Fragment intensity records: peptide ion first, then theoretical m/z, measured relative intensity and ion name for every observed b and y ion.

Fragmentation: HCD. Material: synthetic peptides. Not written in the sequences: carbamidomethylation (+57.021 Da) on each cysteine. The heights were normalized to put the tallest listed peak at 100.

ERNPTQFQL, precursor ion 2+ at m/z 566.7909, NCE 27
132.102:25.0 <y1+>,
260.160:17.8 <y2+>,
286.151:5.8 <b2+>,
299.651:1.4 <b5++>,
363.680:6.6 <b6++>,
400.194:12.6 <b3+>,
407.229:13.2 <y3+>,
437.214:19.0 <b7++>,
497.247:1.8 <b4+>,
501.244:14.4 <b8++>,
535.287:6.1 <y4+>,
598.294:20.2 <b5+>,
726.353:100.0 <b6+>,
733.388:3.8 <y6+>,
873.421:57.4 <b7+>

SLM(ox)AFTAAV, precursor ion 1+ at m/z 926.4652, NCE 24
348.159:11.3 <b3+>,
419.196:41.7 <b4+>,
508.277:9.3 <y5+>,
566.264:57.7 <b5+>,
579.314:5.3 <y6+>,
667.312:50.8 <b6+>,
726.349:7.3 <y7+>,
738.349:72.1 <b7+>,
809.386:100.0 <b8+>

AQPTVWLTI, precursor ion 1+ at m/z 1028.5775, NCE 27
200.103:41.9 <b2+>,
233.150:16.5 <y2+>,
297.156:2.8 <b3+>,
346.234:4.2 <y3+>,
398.203:21.6 <b4+>,
497.272:54.8 <b5+>,
532.313:24.5 <y4+>,
631.381:3.6 <y5+>,
683.351:95.7 <b6+>,
796.435:100.0 <b7+>,
829.482:91.7 <y7+>,
897.483:29.3 <b8+>

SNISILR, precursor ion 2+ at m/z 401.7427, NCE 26
175.119:12.8 <y1+>,
202.082:75.1 <b2+>,
288.203:35.8 <y2+>,
301.205:1.6 <y5++>,
315.166:6.2 <b3+>,
358.227:0.6 <y6++>,
401.287:42.4 <y3+>,
402.198:3.2 <b4+>,
488.319:100.0 <y4+>,
515.282:0.3 <b5+>,
601.403:49.4 <y5+>,
715.446:3.3 <y6+>

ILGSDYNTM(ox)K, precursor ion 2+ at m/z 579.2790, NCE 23
147.113:1.0 <y1+>,
227.175:42.9 <b2+>,
284.197:4.5 <b3+>,
294.148:0.9 <y2+>,
371.229:1.7 <b4+>,
395.196:1.4 <y3+>,
437.684:0.3 <y7++>,
466.195:3.3 <y8++>,
486.256:1.9 <b5+>,
509.239:2.0 <y4+>,
522.737:16.0 <y9++>,
649.319:0.5 <b6+>,
672.302:4.6 <y5+>,
763.362:0.2 <b7+>,
787.329:5.2 <y6+>,
864.410:0.2 <b8+>,
874.361:5.8 <y7+>,
931.383:100.0 <y8+>,
1011.445:0.4 <b9+>,
1044.467:11.3 <y9+>

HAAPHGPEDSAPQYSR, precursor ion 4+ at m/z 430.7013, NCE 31
175.119:32.7 <y1+>,
209.103:31.8 <b2+>,
280.140:12.8 <b3+>,
286.140:13.1 <b6++>,
325.666:83.6 <y5++>,
399.188:25.8 <b8++>,
425.214:94.4 <y3+>,
456.702:76.7 <b9++>,
500.218:100.0 <b10++>,
514.252:22.3 <b5+>,
526.736:57.4 <y9++>,
535.736:34.4 <b11++>,
553.273:64.2 <y4+>,
571.274:15.9 <b6+>,
650.326:70.6 <y5+>

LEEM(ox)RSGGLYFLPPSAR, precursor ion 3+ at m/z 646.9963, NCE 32
175.119:4.0 <y1+>,
215.624:2.0 <y4++>,
243.134:3.9 <b2+>,
264.150:23.6 <y5++>,
320.692:1.0 <y6++>,
333.188:1.7 <y3+>,
372.177:0.6 <b3+>,
430.241:15.6 <y4+>,
438.698:1.1 <b8++>,
495.240:2.6 <b9++>,
527.294:100.0 <y5+>,
576.771:5.0 <b10++>,
640.378:15.9 <y6+>,
650.306:0.7 <b11++>,
675.313:0.9 <b5+>,
710.888:1.3 <y13++>,
784.406:1.0 <y14++>,
787.446:15.6 <y7+>,
848.927:3.4 <y15++>,
876.388:6.1 <b8+>,
950.509:3.6 <y8+>,
989.472:14.1 <b9+>,
1152.535:13.1 <b10+>,
1299.604:7.7 <b11+>,
1412.688:2.1 <b12+>

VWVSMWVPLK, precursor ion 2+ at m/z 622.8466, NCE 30
147.113:10.0 <y1+>,
260.197:2.8 <y2+>,
286.155:100.0 <b2+>,
357.250:90.7 <y3+>,
385.223:7.0 <b3+>,
456.318:12.4 <y4+>,
472.255:3.1 <b4+>,
573.312:2.1 <y9++>,
603.296:7.7 <b5+>,
642.397:10.7 <y5+>,
773.438:10.5 <y6+>,
789.375:3.1 <b6+>,
860.470:67.9 <y7+>,
888.444:1.7 <b7+>,
959.538:90.7 <y8+>,
1145.618:7.5 <y9+>

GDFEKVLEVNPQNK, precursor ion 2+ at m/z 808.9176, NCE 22
147.113:2.6 <y1+>,
261.156:18.2 <y2+>,
320.124:10.6 <b3+>,
389.214:3.5 <y3+>,
449.167:29.6 <b4+>,
486.267:83.6 <y4+>,
577.262:18.2 <b5+>,
584.838:26.6 <y10++>,
600.310:71.8 <y5+>,
649.359:8.8 <y11++>,
676.330:77.3 <b6+>,
699.378:39.4 <y6+>,
722.893:92.0 <y12++>,
789.414:52.5 <b7+>,
828.421:61.3 <y7+>,
918.457:35.2 <b8+>,
941.505:100.0 <y8+>,
1017.525:68.4 <b9+>,
1040.573:63.2 <y9+>,
1131.568:49.9 <b10+>,
1168.668:10.8 <y10+>,
1356.679:4.1 <b12+>

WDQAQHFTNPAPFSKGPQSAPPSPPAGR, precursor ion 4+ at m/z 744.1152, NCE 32
175.119:4.7 <y1+>,
200.619:0.8 <y4++>,
232.140:1.6 <y2+>,
249.145:1.1 <y5++>,
292.661:4.6 <y6++>,
302.114:0.9 <b2+>,
303.178:1.1 <y3+>,
341.188:43.8 <y7++>,
400.230:13.6 <y4+>,
430.172:1.1 <b3+>,
497.283:3.1 <y5+>,
527.611:6.5 <y16+++>,
532.778:4.3 <y11++>,
564.747:1.5 <b9++>,
583.641:1.3 <y18+++>,
584.315:30.4 <y6+>,
613.273:51.8 <b10++>,
648.791:1.3 <b11++>,
681.368:100.0 <y7+>,
697.318:8.5 <b12++>,
766.327:1.5 <b6+>,
782.398:7.3 <y23+++>,
790.913:98.1 <y16++>,
839.439:12.4 <y17++>,
874.958:26.4 <y18++>,
891.449:1.1 <y26+++>,
913.395:1.2 <b7+>,
923.484:1.8 <y19++>,
1014.443:1.2 <b8+>,
1064.548:13.0 <y11+>,
1104.563:1.1 <y22++>,
1128.486:3.2 <b9+>,
1225.538:12.1 <b10+>,
1296.576:1.8 <b11+>,
1336.670:2.8 <y26++>,
1393.628:3.7 <b12+>,
1580.818:3.4 <y16+>

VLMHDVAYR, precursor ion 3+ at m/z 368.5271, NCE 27
175.119:7.0 <y1+>,
205.113:0.2 <y3++>,
213.160:3.5 <b2+>,
298.647:0.9 <b5++>,
338.182:4.8 <y2+>,
380.690:100.0 <y6++>,
409.219:14.8 <y3+>,
446.211:29.7 <y7++>,
481.259:0.1 <b4+>,
502.753:17.0 <y8++>,
508.288:22.3 <y4+>,
596.286:2.3 <b5+>,
623.315:53.3 <y5+>,
695.354:0.4 <b6+>,
760.374:24.1 <y6+>,
891.414:2.2 <y7+>

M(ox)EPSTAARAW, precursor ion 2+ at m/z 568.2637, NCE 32
205.097:7.0 <y1+>,
277.085:13.4 <b2+>,
430.225:19.0 <y8++>,
503.272:6.5 <y4+>,
574.310:10.7 <y5+>,
675.357:16.9 <y6+>,
762.389:25.5 <y7+>,
859.442:100.0 <y8+>,
988.485:3.6 <y9+>

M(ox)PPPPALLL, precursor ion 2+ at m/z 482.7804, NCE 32
132.102:29.6 <y1+>,
245.095:3.3 <b2+>,
245.186:37.0 <y2+>,
342.148:7.4 <b3+>,
439.201:4.7 <b4+>,
607.291:75.0 <b6+>,
720.375:100.0 <b7+>,
833.459:7.4 <b8+>